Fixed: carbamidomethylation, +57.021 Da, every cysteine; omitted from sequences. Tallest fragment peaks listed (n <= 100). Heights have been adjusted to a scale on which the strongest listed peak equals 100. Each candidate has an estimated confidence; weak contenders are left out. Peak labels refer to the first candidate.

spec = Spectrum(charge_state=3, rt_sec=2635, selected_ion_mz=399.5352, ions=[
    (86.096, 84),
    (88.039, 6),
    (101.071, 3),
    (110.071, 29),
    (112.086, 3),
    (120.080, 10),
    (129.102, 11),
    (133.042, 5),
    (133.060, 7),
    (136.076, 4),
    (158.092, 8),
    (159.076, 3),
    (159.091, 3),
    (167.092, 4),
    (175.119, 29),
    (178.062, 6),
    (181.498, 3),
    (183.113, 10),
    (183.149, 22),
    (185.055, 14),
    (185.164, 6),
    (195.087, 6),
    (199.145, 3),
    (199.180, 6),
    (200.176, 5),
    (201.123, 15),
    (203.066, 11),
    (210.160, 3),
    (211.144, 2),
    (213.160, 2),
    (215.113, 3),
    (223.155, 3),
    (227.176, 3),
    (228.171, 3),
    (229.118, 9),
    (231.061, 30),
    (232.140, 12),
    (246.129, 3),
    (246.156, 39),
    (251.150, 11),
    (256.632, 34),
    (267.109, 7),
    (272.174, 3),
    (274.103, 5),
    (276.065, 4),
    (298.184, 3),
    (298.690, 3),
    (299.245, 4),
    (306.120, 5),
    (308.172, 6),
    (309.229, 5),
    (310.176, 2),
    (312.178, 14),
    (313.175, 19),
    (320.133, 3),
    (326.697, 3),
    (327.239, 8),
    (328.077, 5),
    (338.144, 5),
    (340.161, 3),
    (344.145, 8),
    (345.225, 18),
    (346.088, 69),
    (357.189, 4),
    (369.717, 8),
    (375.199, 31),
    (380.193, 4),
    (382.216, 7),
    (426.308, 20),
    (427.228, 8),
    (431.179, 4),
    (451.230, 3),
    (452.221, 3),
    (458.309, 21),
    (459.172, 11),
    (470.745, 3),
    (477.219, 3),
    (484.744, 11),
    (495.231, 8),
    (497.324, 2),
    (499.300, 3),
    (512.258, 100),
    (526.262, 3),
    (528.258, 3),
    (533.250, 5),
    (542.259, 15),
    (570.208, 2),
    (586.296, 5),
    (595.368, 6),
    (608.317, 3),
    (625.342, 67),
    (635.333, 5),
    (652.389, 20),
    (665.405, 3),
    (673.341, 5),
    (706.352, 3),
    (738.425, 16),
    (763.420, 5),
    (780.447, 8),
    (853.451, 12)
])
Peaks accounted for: 175.119 -> y1 +R, 246.156 -> y2 +A, 375.199 -> y3 +E, 512.258 -> y4 +H, 256.632 -> y4²⁺, 625.342 -> y5 +L, 313.175 -> y5²⁺, 738.425 -> y6 +L, 369.717 -> y6²⁺, 853.451 -> y7 +D, 427.228 -> y7²⁺, 484.744 -> y8²⁺ +D, 542.259 -> y9²⁺ +D, 229.118 -> b2 +LD, 344.145 -> b3 +D, 459.172 -> b4 +D, 158.092 -> y1-NH3, 357.189 -> y3-H2O, 495.231 -> y4-NH3, 608.317 -> y5-NH3, 533.250 -> y9-H2O²⁺, 201.123 -> a2, 431.179 -> a4, 199.180 -> int LL-CO, 203.066 -> int DD-CO, 223.155 -> int LH-CO, 227.176 -> int LL, 231.061 -> int DD, 251.150 -> int LH, 267.109 -> int HE, 320.133 -> int HEA-H2O, 338.144 -> int HEA, 346.088 -> int DDD, 380.193 -> int LHE, 451.230 -> int LHEA, 86.096 -> imm(L/I), 88.039 -> imm(D), 110.071 -> imm(H), 112.086 -> imm(R-NH3)
Ranking:
- LDDDLLHEAR [firm]
Molecular formula: C50H81N15O19
Precursor error: +0.4 ppm
Bond coverage: 9 of 9
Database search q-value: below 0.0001
From protein: Myb family DNA-binding domain-containing protein (TGME49_275480, S8GDA5)
Residues: 675-684
Order not shown by the fragments: none
Probably co-isolated: KVVVIDCQGHLLGR (4+), giving 228.171 -> b2, 232.140 -> y2, 327.239 -> b3, 345.225 -> y3, 426.308 -> b4, 458.309 -> y4, 595.368 -> y5, 652.389 -> y6, 780.447 -> y7

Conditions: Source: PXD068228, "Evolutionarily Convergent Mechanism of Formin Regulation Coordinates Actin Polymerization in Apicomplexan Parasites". The sample comes from Toxoplasma gondii ME49. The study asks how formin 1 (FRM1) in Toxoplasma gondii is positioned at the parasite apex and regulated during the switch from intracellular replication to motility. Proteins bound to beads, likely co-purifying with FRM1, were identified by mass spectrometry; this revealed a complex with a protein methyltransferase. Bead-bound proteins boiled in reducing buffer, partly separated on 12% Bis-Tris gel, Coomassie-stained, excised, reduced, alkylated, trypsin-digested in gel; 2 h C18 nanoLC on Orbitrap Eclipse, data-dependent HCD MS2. Experimental condition: strain: ME49; extract: in-gel tryptic digest. The sample was digested using trypsin. Instrument = Orbitrap Eclipse.